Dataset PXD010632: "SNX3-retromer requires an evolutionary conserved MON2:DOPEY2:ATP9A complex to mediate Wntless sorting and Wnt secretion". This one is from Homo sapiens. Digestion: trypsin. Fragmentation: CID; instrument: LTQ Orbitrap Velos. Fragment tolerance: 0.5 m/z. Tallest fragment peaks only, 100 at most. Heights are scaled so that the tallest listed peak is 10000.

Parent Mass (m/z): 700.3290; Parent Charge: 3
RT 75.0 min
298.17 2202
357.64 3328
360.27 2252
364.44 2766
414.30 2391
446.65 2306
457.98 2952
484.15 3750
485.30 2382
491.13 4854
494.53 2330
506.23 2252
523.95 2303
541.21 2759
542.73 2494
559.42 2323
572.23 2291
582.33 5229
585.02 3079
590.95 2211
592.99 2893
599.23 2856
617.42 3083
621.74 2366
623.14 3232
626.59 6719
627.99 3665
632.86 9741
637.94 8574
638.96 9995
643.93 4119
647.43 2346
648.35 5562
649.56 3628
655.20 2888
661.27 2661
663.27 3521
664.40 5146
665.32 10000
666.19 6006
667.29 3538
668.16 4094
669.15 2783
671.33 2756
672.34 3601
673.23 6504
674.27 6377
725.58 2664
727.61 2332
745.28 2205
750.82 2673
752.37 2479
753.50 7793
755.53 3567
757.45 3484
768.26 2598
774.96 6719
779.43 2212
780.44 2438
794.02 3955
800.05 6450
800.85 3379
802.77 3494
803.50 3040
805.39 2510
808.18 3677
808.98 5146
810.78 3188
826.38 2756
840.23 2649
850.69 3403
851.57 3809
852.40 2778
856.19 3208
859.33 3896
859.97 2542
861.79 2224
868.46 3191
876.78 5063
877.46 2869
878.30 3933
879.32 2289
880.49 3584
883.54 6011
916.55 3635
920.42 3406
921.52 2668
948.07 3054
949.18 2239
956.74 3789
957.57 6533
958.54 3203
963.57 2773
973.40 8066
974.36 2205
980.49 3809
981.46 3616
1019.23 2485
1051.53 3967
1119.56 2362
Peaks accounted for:
- 582.33: y5
- 360.27: y6²⁺
- 980.49: y8
- 491.13: y8²⁺
- 1051.53: y9
- 876.78: y14²⁺
- 484.15: b4
- 920.42: b7
- 1119.56: b9
- 802.77: b13²⁺
- 859.33: b14²⁺
Possible peptides:
* SVC[+57.0215]HC[+57.0215]LYQATC[+57.0215]HSLLNK[+8.0142], 0.99
PTMs: carbamidomethylation on C3, carbamidomethylation on C5, carbamidomethylation on C11 and a heavy SILAC label on K17
Chemical formula: C81[13C]6H139N25[15N]2O27S3
Mass error: +0.7 ppm
Matched intensity: 11%
Cleavages seen: 9 of 16
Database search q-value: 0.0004
Protein: Neurofibromin (NF1, P21359)
Taxon: Homo sapiens
Precursor neutral mass: 2097.965 Da